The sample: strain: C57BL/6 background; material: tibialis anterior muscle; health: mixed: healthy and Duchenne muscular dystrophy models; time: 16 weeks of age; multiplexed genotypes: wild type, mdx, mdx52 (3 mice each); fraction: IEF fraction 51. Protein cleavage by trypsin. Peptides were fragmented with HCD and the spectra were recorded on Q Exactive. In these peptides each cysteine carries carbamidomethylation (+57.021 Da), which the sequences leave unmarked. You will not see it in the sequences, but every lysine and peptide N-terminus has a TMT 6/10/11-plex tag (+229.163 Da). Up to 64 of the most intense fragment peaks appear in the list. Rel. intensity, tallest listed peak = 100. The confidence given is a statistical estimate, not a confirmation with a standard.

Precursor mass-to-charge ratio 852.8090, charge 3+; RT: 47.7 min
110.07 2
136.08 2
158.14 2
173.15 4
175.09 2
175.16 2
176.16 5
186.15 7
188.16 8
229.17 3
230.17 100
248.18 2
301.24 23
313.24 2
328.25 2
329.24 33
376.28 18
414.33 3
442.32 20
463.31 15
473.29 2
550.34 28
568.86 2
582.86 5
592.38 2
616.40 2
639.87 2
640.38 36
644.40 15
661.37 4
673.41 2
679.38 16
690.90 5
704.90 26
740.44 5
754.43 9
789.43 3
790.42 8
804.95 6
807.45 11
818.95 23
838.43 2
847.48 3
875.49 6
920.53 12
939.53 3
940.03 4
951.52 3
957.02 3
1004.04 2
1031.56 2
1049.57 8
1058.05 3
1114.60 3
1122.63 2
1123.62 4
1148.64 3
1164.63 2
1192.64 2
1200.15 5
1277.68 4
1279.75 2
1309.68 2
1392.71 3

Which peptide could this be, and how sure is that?
VLW[Oxidation]YKDEVEIQESSK - 90%

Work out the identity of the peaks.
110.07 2 unassigned
136.08 2 imm(Y)
158.14 2 unassigned
173.15 4 unassigned
175.09 2 unassigned
175.16 2 unassigned
176.16 5 unassigned
186.15 7 unassigned
188.16 8 unassigned
229.17 3 unassigned
230.17 100 whole tag
248.18 2 unassigned
301.24 23 a1
313.24 2 unassigned
328.25 2 unassigned
329.24 33 b1
376.28 18 y1
414.33 3 a2
442.32 20 b2
463.31 15 y2
473.29 2 int. KD
550.34 28 y3
568.86 2 unassigned
582.86 5 b5++
592.38 2 unassigned
616.40 2 a3
639.87 2 unassigned
640.38 36 b6++
644.40 15 b3
661.37 4 y4-H2O
673.41 2 unassigned
679.38 16 y4
690.90 5 unassigned
704.90 26 b7++
740.44 5 unassigned
754.43 9 b8++
789.43 3 y5-H2O
790.42 8 y5-NH3
804.95 6 unassigned
807.45 11 unassigned
818.95 23 b9++
838.43 2 int. W[Oxidation]YKD
847.48 3 unassigned
875.49 6 b10++
920.53 12 y6
939.53 3 b11++
940.03 4 b11++ M+1
951.52 3 unassigned
957.02 3 y12++
1004.04 2 b12++
1031.56 2 y7-H2O
1049.57 8 y7
1058.05 3 y13++
1114.60 3 y14++
1122.63 2 unassigned
1123.62 4 unassigned
1148.64 3 y8
1164.63 2 unassigned
1192.64 2 unassigned
1200.15 5 unassigned
1277.68 4 y9
1279.75 2 b6
1309.68 2 unassigned
1392.71 3 y10